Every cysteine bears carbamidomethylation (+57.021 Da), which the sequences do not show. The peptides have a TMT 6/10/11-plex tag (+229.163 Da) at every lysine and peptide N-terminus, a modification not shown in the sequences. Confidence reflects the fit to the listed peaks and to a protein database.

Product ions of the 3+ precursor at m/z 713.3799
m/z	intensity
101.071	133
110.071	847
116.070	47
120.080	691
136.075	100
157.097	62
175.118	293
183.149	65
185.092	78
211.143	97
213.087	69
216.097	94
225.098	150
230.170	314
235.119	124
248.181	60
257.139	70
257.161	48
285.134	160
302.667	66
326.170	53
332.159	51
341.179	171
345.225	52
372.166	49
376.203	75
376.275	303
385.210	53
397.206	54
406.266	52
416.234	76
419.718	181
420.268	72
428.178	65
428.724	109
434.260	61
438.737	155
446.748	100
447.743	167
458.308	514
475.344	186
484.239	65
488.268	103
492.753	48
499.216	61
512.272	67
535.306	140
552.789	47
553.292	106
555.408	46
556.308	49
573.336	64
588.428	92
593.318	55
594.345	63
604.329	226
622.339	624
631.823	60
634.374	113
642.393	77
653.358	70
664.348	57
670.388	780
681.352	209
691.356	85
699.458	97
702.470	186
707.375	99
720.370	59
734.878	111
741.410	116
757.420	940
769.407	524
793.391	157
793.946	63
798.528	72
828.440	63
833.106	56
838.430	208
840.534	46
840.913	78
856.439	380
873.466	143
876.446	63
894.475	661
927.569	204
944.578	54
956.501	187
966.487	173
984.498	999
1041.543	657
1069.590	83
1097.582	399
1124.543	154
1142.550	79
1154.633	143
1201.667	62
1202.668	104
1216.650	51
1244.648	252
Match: GFTSFSQIFHSPDLAVR (prob. 0.99)
Elemental formula: C96[13C]4H149N24[15N]O27 | Calculated mass: 2137.1159 Da | Precursor mass error: +0.9 ppm | Share of listed intensity explained: 72% | Bonds covered: 14 of 16 | From protein: Serpin domain-containing protein (SERPING1, A0ABI7Y7Z6)
Explained peaks: 101.071 [Q immonium] | 110.071 [H immonium] | 120.080 [F immonium] | 157.097 [int(SP-CO)] | 175.118 [y1] | 185.092 [int(SP)] | 213.087 [int(PD)] | 216.097 [int(SQ)] | 225.098 [int(HS)] | 230.170 [tag ion] | 257.139 [int(FH-CO)] | 257.161 [y2-NH3] | 285.134 [int(FH)] | 326.170 [int(PDL)] | 345.225 [y3] | 372.166 [int(FHS)] | 397.206 [int(PDLA)] | 406.266 [a2] | 434.260 [b2] | 438.737 [y8-H2O++] | 447.743 [y8++] | 458.308 [y4] | 512.272 [y9-H2O++] | 535.306 [b3] | 556.308 [y5-NH3] | 573.336 [y5] | 594.345 [a4] | 604.329 [b4-H2O] | 622.339 [b4] | 653.358 [y6-NH3] | 670.388 [y6] | 691.356 [b10++] | 707.375 [precursor-H2O+++] | 734.878 [b11++] | 741.410 [a5] | 757.420 [y7] | 769.407 [b5] | 828.440 [a6] | 838.430 [b6-H2O] | 840.913 [b13++] | 856.439 [b6] | 894.475 [y8] | 956.501 [a7] | 966.487 [b7-H2O] | 984.498 [b7] | 1041.543 [y9] | 1069.590 [a8] | 1097.582 [b8] | 1154.633 [y10] | 1216.650 [a9] | 1244.648 [b9]

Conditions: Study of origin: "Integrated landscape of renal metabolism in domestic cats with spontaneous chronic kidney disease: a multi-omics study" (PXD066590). Taxonomy: Felis catus. Sample details: material: kidney medulla. Protein digestion was performed with trypsin. MS used: Orbitrap Fusion Lumos.